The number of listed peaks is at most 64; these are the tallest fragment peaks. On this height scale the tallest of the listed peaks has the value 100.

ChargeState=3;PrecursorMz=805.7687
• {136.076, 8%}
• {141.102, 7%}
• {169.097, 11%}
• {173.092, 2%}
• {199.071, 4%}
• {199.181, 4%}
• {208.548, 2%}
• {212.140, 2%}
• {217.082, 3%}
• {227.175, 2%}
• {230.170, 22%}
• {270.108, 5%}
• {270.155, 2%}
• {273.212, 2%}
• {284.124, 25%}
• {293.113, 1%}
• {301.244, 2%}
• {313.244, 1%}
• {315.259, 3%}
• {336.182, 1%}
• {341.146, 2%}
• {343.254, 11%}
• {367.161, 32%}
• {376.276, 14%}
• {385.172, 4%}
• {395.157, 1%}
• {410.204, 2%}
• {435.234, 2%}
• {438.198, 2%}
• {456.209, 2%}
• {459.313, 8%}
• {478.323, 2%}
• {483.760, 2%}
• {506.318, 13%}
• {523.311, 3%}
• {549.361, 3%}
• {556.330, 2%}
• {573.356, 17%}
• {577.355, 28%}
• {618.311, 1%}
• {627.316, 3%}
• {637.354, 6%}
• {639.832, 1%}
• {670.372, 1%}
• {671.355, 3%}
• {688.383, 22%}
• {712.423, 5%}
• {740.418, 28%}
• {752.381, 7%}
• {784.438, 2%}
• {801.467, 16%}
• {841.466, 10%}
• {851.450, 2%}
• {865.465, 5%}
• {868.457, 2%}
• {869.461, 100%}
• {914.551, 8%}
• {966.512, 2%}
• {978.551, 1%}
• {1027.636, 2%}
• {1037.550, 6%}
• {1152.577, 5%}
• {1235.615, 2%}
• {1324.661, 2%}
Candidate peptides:
1. [TMT6plex]-LYAYEPADTALLLDNM[Oxidation]K[TMT6plex] (0.99)
Modifications: a TMT 6/10/11-plex tag on the N-terminus, oxidation on M16 and a TMT 6/10/11-plex tag on K17; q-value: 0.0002; Protein match: Anterior gradient protein 2 homolog (AGR2, O95994); Taxon: Homo sapiens; Observed mass: 2414.284 Da
Identified fragments: immonium Y (136.076), internal PA-CO (141.102), internal PA (169.097), internal TA (173.092), internal DT-H2O (199.071), internal LL-CO (199.181), internal DT (217.082), internal LL (227.175), intact tag (230.170), internal PAD (284.124), internal YE (293.113), a1+ (315.259), b1+ (343.254), y1+ (376.276), internal PADT (385.172), internal PADTA (456.209), y2-CH4SO+ (459.313), a2+ (478.323), b2+ (506.318), y2+ (523.311), a3+ (549.361), y3-CH4SO+ (573.356), b3+ (577.355), y3+ (637.354), y4-CH4SO+ (688.383), a4+ (712.423), b4+ (740.418), y4+ (752.381), precursor-CH4SO+++ (784.438), y5-CH4SO+ (801.467), a5+ (841.466), b5-H2O+ (851.450), y5+ (865.465), b5+ (869.461), y6-CH4SO+ (914.551), b6+ (966.512), y6+ (978.551), y7-CH4SO+ (1027.636), b7+ (1037.550), b8+ (1152.577), b9-H2O+ (1235.615), b10+ (1324.661)

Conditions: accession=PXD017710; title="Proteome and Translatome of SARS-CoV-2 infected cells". The sample comes from Homo sapiens. Experimental condition: run type: fraction series; material: cells; fraction: 5. Cleaved with trypsin. The spectra come from Q Exactive HF, and fragmentation was by HCD.